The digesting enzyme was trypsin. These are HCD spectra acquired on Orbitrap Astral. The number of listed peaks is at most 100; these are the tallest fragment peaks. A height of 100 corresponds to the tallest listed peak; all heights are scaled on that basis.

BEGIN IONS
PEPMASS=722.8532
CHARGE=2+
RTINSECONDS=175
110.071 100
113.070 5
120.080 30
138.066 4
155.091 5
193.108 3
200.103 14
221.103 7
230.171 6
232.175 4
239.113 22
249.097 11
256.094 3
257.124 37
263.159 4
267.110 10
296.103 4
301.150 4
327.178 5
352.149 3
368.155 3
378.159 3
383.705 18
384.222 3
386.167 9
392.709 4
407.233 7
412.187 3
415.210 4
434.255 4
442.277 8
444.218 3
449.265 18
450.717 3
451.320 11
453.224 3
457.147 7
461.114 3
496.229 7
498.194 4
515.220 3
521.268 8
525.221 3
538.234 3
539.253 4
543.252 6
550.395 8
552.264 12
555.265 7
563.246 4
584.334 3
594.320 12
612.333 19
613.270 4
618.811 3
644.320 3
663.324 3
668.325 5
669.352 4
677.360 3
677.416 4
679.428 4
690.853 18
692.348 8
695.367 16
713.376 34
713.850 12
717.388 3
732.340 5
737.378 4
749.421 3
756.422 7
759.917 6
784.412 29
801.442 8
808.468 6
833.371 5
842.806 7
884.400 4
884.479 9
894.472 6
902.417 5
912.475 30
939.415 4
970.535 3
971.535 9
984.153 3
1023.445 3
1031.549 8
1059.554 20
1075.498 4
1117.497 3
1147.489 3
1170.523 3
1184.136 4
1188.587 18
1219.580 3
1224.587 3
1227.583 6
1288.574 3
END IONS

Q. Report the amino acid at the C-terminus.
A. It is threonine (T).

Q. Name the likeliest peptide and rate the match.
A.
#1 [TMTpro]-GSYTAQFEHT - 0.99

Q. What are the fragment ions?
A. imm. H (110.071); y2 (257.124); b4 (713.376); b6 (912.475); imm. F (120.080); b5 (784.412); y2-H2O (239.113); b7 (1059.554); b3 (612.333); b8 (1188.587); b2 (449.265); b4-H2O (695.367); int. AQ (200.103); prec-H2O++ (713.850); b3-H2O (594.320); int. EH-H2O (249.097); int. EH (267.110); a6 (884.479); y3 (386.167); a7 (1031.549); a5 (756.422); b6-H2O (894.472); y6 (732.340); y7 (833.371); int. TAQ (301.150); int. SYT (352.149); y3-H2O (368.155); y4-H2O (515.220); b9++ (663.324); a3 (584.334)

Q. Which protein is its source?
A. Methionine aminopeptidase 2 (METAP2, P50579), residues 452 to 461.

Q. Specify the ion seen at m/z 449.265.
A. The peak at m/z 449.265 belongs to b2, i.e. the first 2 residues (GS), charge 1+.